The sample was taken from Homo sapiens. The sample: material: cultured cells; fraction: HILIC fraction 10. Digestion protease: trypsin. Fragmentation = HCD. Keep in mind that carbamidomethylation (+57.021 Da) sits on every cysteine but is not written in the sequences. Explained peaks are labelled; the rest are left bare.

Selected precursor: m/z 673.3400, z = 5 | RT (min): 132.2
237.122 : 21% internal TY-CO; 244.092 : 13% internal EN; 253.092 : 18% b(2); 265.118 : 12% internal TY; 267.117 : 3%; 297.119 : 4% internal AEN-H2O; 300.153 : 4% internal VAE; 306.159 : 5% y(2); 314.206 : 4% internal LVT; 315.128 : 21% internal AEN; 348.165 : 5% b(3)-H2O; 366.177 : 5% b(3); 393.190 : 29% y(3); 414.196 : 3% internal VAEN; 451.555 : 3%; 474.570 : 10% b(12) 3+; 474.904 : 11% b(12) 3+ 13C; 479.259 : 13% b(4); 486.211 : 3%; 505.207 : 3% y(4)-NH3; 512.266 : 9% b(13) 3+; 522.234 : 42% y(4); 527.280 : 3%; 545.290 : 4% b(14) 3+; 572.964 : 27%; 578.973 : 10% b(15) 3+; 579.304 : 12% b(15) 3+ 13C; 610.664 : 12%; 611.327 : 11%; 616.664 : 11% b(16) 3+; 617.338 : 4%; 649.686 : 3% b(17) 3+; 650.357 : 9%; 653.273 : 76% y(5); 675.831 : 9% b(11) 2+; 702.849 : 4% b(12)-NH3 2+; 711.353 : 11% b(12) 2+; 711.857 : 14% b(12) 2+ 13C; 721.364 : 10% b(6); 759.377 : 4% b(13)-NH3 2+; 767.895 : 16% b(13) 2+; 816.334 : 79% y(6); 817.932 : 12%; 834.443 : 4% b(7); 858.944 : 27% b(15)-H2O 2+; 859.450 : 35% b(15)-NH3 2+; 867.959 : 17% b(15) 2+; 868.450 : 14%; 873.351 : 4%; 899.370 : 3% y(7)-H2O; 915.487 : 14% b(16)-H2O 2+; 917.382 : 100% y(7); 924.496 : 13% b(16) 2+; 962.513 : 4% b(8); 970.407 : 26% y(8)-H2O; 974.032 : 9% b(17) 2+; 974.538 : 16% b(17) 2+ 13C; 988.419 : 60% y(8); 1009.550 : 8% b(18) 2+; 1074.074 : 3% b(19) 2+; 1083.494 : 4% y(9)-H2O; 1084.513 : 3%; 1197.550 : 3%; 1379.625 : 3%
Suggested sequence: HDLINQLQHNHALVTLVAENLATYMESMR selected as M+1
Assignment confidence: 80%
Runners-up: HDLINQLQHNHALVTLVAEN[Deamidated]LATYMESMR (confidence 10%)
Either deamidation, or the instrument picked a heavier isotope.
Species: Homo sapiens; Precursor neutral mass: 3361.664 Da (M+1 peak)